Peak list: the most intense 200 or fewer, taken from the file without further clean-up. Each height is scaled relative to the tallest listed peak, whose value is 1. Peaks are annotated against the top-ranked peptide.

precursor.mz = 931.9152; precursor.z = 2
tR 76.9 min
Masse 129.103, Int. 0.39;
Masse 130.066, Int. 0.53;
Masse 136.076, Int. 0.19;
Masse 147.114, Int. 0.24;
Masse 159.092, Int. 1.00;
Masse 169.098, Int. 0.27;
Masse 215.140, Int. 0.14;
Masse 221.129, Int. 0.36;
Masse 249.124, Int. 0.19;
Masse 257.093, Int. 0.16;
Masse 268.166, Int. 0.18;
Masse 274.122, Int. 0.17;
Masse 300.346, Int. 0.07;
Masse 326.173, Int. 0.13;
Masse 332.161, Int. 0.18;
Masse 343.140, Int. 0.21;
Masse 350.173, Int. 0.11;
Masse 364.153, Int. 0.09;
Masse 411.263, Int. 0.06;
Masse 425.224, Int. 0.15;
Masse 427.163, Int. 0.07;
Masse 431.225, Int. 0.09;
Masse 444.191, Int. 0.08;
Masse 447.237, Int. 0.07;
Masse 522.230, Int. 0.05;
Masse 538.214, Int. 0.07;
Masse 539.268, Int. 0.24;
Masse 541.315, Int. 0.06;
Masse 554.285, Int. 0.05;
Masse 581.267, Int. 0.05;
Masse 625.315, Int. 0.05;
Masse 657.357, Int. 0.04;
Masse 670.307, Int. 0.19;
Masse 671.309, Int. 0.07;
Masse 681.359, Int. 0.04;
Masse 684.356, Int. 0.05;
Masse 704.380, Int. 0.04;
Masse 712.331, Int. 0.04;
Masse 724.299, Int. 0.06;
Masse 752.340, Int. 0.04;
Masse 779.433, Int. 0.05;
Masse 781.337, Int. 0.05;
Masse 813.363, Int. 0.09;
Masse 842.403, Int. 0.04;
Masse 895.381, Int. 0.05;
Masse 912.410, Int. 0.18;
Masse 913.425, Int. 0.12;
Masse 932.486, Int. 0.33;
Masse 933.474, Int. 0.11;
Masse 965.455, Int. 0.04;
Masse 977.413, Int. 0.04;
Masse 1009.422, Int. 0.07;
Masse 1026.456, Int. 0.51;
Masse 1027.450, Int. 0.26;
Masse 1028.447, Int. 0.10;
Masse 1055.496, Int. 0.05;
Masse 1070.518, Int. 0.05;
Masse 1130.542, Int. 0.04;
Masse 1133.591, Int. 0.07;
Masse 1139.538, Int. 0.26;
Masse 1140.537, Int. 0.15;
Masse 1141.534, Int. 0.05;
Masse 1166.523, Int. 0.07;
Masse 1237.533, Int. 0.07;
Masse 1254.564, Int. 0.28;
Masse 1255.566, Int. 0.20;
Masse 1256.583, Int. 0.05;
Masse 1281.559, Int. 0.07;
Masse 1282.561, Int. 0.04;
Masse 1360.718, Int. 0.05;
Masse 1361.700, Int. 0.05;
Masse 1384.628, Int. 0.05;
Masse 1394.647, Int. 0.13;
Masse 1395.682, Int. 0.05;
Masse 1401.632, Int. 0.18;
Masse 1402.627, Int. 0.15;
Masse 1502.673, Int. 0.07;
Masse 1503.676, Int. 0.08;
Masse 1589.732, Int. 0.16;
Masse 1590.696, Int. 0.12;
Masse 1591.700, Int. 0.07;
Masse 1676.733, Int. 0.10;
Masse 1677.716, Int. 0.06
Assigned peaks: 147.11 is y1+ +K; 425.22 is y3+ +FM; 539.27 is y4+ +N; 670.31 is y5+ +M; 912.41 is y7+ +NQ; 1026.46 is y8+ +N; 1139.54 is y9+ +I; 1254.56 is y10+ +D; 1401.63 is y11+ +F; 1502.67 is y12+ +T; 1589.73 is y13+ +S; 1676.73 is y14+ +S; 274.12 is b2+ +WS; 724.30 is b6+; 129.10 is y1-H2O+; 781.34 is y6-NH3+; 895.38 is y7-NH3+; 1009.42 is y8-NH3+; 1237.53 is y10-NH3+; 343.14 is b3-H2O+; 444.19 is b4-H2O+; 221.13 is TF-CO internal; 249.12 is TF internal; 364.15 is TFD internal; 159.09 is imm(W); 671.31 is y5+ 13C; 1027.45 is y8+ 13C; 1028.45 is y8+ 13C2; 1140.54 is y9+ 13C; 1141.53 is y9+ 13C2; 1255.57 is y10+ 13C; 1402.63 is y11+ 13C; 1503.68 is y12+ 13C
Interpretation: WSSTFDINNQMNFMK (almost certain)
Modified residues: none | Explained intensity: 58% | Cleavages seen: 12 of 14 | Stretches of unproven order: N9-Q10, F13-M14

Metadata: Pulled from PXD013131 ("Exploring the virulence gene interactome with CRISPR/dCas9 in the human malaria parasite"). organism=Plasmodium falciparum 3D7. Conditions of this sample: strain: 3D7. Cleaved with trypsin. These are HCD spectra acquired on Q Exactive HF-X.